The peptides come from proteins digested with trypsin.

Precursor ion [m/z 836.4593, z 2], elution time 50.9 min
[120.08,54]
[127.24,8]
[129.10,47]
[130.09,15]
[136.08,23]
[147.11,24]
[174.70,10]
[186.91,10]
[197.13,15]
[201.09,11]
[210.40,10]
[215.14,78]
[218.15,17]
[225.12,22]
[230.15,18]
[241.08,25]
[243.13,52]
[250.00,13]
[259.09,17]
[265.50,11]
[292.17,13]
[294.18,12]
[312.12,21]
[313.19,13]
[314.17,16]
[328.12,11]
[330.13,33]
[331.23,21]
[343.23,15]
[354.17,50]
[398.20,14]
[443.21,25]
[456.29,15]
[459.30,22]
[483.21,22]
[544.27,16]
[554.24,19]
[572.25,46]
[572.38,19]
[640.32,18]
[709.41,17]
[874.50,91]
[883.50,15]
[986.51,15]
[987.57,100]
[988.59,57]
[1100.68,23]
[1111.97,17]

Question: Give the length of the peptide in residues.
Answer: Residue count: 15.

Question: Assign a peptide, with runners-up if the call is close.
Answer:
1. ELEEAIISNTIQLAK: 0.99

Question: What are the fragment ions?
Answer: y1-H2O = 129.10 | y1-NH3 = 130.09 | y1 = 147.11 | internal EA = 201.09 | a2 = 215.14 | y2 = 218.15 | b2-H2O = 225.12 | internal EE-H2O = 241.08 | b2 = 243.13 | internal EE = 259.09 | internal EEA-H2O = 312.12 | internal QLA = 313.19 | internal EAI = 314.17 | internal EEA = 330.13 | y3 = 331.23 | b3-H2O = 354.17 | internal LEEA = 443.21 | y4 = 459.30 | b4-H2O = 483.21 | b5-H2O = 554.24 | b5 = 572.25 | y5 = 572.38 | y8 = 874.50 | y9 = 987.57 | y10 = 1100.68

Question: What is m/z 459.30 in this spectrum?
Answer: The peak at m/z 459.30 belongs to y4, i.e. the last 4 residues (QLAK), charge 1+.

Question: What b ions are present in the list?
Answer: b2 and b5.